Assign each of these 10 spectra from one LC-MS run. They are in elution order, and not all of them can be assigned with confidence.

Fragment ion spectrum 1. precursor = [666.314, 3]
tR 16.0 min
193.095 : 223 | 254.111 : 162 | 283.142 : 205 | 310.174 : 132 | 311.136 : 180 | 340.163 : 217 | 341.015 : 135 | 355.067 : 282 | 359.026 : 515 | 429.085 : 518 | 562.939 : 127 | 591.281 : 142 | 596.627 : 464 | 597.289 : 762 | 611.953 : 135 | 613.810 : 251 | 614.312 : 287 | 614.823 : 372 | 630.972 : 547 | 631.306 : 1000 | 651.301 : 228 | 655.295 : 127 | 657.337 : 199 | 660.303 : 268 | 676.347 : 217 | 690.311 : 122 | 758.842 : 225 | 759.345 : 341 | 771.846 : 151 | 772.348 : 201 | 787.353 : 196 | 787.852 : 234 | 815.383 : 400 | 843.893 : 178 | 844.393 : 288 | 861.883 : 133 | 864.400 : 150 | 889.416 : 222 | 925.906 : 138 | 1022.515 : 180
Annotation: none made
Candidates, best first: unassigned

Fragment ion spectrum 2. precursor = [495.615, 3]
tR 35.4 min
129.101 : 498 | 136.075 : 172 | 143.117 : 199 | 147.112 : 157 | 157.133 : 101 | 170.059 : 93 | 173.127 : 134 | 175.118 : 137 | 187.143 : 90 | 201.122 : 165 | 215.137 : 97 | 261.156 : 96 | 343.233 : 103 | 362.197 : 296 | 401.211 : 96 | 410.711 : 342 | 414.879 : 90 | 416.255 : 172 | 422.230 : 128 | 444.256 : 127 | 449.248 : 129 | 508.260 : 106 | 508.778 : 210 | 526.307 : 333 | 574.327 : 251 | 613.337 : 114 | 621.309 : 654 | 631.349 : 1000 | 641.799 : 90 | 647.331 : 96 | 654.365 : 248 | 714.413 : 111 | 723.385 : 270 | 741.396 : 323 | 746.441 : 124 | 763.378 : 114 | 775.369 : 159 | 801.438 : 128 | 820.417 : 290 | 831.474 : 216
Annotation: 173.127 -> internal SL-CO, 175.118 -> y1, 201.122 -> internal SL, 362.197 -> b7-H2O++, 416.255 -> y4, 526.307 -> b5, 574.327 -> y6, 613.337 -> y7-H2O, 631.349 -> y7, 654.365 -> b6, 723.385 -> b7-H2O, 741.396 -> b7
Candidates, best first:
1) [Carbamidomethyl]-RVGGVQSLGGTGALR, 0.55

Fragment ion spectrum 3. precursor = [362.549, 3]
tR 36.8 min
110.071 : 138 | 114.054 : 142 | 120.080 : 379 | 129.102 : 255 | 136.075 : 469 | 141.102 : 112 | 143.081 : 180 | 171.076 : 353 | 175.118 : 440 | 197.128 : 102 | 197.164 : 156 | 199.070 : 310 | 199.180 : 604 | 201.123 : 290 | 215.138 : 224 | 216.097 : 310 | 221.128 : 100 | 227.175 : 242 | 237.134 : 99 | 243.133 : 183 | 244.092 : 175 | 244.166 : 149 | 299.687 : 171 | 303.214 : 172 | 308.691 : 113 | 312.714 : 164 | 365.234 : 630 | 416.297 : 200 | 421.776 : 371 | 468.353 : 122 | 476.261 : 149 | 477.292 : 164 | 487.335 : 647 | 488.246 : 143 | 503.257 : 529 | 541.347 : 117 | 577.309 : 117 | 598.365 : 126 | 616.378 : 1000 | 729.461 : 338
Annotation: 175.118 -> y1, 199.180 -> internal LL-CO, 215.138 -> internal EL-CO, 216.097 -> a2, 227.175 -> internal LL, 243.133 -> internal EL, 244.092 -> b2, 299.687 -> y5-H2O++, 303.214 -> y2, 308.691 -> y5++, 365.234 -> y6++, 416.297 -> y3, 421.776 -> y7++, 477.292 -> y8-H2O++, 487.335 -> y4, 598.365 -> y5-H2O, 616.378 -> y5, 729.461 -> y6
Candidates, best first:
1) [Carbamidomethyl]-GELLEAIKR, 0.70
2) GE[Carbamidomethyl]LLEAIKR, 0.05
Positional isomers that this scan does not fully resolve.

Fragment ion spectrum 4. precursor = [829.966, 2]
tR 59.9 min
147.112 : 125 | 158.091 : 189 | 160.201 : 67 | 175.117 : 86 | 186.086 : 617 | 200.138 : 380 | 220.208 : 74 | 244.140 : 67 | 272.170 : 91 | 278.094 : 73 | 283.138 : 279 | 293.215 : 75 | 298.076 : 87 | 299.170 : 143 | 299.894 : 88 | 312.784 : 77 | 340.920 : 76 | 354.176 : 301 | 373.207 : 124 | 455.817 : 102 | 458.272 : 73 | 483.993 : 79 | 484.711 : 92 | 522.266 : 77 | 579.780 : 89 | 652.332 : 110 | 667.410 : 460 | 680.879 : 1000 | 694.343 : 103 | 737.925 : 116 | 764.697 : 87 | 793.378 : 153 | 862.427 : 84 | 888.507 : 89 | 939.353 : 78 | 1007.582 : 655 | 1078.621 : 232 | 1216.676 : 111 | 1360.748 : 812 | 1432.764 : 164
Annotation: 147.112 -> y1, 158.091 -> a2, 186.086 -> b2, 283.138 -> internal PGQ, 299.170 -> b3, 354.176 -> internal PGQA, 652.332 -> b7, 667.410 -> y7, 680.879 -> y15++, 1007.582 -> y11, 1078.621 -> y12, 1360.748 -> y15
Candidates, best first:
1) [Carbamidomethyl]-GAIPGQAPGSVPGPGLVK, 0.35

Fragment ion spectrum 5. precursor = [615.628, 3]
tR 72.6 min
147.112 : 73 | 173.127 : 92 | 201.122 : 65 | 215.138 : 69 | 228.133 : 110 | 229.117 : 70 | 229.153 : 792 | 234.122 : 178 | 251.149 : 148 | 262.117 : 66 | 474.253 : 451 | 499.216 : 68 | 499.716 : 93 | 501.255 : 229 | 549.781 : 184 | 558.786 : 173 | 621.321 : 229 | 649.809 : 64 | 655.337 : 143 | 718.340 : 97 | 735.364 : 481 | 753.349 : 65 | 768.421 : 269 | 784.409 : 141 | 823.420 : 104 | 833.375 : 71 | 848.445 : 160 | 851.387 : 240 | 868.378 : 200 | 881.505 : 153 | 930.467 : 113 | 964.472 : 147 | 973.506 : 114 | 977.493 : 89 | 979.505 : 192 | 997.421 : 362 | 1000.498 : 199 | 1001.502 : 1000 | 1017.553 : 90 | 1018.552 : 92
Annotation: 147.112 -> y1, 229.117 -> y4-NH3++, 234.122 -> a2, 262.117 -> b2, 474.253 -> y4, 499.216 -> b8++, 621.321 -> y5, 718.340 -> y6-NH3, 735.364 -> y6, 753.349 -> b6, 848.445 -> y7, 868.378 -> b7, 977.493 -> y8, 997.421 -> b8
Candidates, best first:
1) [Carbamidomethyl]-GFKFDTDELNFPTEK, 0.65

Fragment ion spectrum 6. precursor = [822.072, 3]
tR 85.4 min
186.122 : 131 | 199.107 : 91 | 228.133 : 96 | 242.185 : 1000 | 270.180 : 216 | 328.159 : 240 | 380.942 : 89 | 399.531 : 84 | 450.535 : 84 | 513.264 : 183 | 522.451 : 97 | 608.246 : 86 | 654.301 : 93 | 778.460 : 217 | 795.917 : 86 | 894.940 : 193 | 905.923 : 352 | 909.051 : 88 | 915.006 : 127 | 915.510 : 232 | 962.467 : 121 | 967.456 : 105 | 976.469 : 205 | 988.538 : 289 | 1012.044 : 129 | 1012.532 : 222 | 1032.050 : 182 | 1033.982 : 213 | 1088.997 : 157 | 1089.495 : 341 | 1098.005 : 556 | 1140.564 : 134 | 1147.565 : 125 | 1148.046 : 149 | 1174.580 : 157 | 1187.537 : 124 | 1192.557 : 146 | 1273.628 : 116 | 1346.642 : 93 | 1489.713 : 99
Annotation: 228.133 -> internal VQ, 242.185 -> a2, 270.180 -> b2, 513.264 -> b4, 654.301 -> y6, 894.940 -> y17++, 967.456 -> y18-H2O++, 976.469 -> y18++, 1033.982 -> y19++, 1088.997 -> y20-H2O++, 1089.495 -> y20-NH3++, 1098.005 -> y20++, 1174.580 -> y11, 1489.713 -> b13
Candidates, best first:
1) [Carbamidomethyl]-LVQDYGLESEVAQHLAATYGDK, 0.30

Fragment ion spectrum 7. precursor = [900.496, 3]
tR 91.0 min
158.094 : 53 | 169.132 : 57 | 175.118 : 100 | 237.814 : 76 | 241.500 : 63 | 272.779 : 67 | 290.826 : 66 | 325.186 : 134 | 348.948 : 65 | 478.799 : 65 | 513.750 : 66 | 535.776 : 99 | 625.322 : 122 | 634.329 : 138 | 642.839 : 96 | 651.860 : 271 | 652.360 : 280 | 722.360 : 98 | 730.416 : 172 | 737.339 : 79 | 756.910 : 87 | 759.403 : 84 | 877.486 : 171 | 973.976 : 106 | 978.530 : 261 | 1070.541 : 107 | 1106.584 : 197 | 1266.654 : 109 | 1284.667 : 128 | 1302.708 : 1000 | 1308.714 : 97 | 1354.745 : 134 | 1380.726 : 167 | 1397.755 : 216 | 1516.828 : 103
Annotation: 158.094 -> y1-NH3, 169.132 -> b3-H2O++, 175.118 -> y1, 325.186 -> internal PVQ, 535.776 -> b9++, 634.329 -> b11-NH3++, 642.839 -> b11++, 651.860 -> y11++, 652.360 -> b6-H2O, 730.416 -> y6, 877.486 -> y7, 978.530 -> y8, 1070.541 -> b9, 1106.584 -> y9, 1266.654 -> b11-H2O, 1284.667 -> b11, 1302.708 -> y11, 1380.726 -> b12-NH3, 1397.755 -> b12, 1516.828 -> y13
Candidates, best first:
1) KLLEGEENR[Deamidated]ITIPVQTFSNLQIR, 0.90

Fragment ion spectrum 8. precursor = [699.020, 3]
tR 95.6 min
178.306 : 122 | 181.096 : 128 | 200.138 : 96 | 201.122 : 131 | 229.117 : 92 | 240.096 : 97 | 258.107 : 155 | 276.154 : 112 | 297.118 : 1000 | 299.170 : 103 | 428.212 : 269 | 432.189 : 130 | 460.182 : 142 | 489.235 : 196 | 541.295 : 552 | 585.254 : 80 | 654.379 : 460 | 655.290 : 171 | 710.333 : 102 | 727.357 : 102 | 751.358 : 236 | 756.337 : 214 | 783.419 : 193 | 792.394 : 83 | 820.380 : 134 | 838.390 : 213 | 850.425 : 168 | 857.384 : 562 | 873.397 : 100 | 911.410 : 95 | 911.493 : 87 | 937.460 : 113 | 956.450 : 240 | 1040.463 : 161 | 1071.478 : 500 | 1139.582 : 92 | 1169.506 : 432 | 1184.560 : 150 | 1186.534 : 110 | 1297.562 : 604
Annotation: 201.122 -> internal VT, 229.117 -> internal LD, 240.096 -> internal QE-H2O, 258.107 -> internal QE, 276.154 -> y2, 299.170 -> b2, 428.212 -> b3, 541.295 -> b4, 654.379 -> b5, 655.290 -> y5, 756.337 -> y6, 783.419 -> b6, 857.384 -> y7, 956.450 -> y8, 1071.478 -> y9, 1139.582 -> b9, 1184.560 -> y10
Candidates, best first:
1) [Carbamidomethyl]-IQEIIEQLDVTTSEYEK, 0.75

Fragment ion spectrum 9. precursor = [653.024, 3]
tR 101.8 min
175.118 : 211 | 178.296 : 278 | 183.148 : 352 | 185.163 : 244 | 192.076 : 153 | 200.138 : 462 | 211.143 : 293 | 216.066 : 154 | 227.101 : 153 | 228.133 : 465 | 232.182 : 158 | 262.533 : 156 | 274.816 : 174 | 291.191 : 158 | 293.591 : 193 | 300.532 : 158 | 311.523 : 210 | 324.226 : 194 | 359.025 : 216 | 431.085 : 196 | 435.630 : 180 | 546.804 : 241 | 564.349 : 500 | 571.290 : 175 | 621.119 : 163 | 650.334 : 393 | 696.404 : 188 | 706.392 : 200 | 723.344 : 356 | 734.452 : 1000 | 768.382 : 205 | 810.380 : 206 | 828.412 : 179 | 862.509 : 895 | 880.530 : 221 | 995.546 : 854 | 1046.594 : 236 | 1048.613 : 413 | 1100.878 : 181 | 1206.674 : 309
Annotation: 175.118 -> y1, 200.138 -> a2, 228.133 -> b2, 564.349 -> y4, 723.344 -> b6, 734.452 -> y6, 810.380 -> b7, 862.509 -> y7, 1048.613 -> y9
Candidates, best first:
1) [Carbamidomethyl]-GLYQGFSVSVQGIIIYR, 0.70

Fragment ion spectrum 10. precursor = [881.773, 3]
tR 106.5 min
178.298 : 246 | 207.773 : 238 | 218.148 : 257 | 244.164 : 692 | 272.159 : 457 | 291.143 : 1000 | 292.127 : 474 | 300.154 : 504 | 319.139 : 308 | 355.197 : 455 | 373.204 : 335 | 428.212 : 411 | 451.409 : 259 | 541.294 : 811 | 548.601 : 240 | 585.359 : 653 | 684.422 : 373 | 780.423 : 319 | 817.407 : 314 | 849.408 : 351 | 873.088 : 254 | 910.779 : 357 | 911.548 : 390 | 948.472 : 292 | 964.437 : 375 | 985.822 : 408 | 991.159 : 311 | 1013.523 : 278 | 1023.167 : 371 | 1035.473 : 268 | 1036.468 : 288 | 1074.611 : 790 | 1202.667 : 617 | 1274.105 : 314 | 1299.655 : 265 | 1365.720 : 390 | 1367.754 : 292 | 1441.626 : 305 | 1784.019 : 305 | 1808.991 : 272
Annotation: 244.164 -> y2, 272.159 -> a2, 292.127 -> internal QY, 300.154 -> b2, 355.197 -> y3-H2O, 373.204 -> y3, 428.212 -> b3, 541.294 -> b4, 585.359 -> y5, 684.422 -> y6, 817.407 -> b6, 911.548 -> y8, 964.437 -> b7, 1035.473 -> b8, 1036.468 -> b8 isotope, 1074.611 -> y9, 1202.667 -> y10, 1365.720 -> y11, 1441.626 -> b11
Candidates, best first:
1) [Carbamidomethyl]-LEQLFEM[Oxidation]ADQYQYQVVLVEPK, 0.70

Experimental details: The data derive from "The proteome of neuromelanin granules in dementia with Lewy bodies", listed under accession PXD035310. Organism: Homo sapiens. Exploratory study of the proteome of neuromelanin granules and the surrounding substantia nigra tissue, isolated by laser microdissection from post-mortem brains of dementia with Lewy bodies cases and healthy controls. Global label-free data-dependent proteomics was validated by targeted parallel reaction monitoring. Proteins were proteolysed with trypsin. Acquisition: HCD on Orbitrap Fusion Lumos.